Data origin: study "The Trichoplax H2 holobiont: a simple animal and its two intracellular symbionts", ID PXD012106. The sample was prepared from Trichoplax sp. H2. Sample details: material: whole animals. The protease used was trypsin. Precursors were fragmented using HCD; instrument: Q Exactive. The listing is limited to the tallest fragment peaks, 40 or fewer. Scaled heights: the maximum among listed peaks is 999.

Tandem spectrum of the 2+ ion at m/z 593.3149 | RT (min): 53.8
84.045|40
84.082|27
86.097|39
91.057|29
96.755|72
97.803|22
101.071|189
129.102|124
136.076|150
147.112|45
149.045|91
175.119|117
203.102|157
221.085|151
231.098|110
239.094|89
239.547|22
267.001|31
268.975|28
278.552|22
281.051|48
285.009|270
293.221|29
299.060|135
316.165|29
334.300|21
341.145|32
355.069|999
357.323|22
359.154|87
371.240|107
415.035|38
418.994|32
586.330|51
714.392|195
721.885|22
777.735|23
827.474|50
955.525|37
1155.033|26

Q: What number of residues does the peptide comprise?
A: 10 amino acid residues.

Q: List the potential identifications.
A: TEQIQSQPVR [0.99]

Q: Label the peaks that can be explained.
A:
714.392: y6
101.071: imm(Q)
203.102: a2
175.119: y1
231.098: b2
371.240: y3
359.154: b3
586.330: y5
827.474: y7
84.045: imm(E-H2O)
86.097: imm(L/I)
955.525: y8
341.145: b3-H2O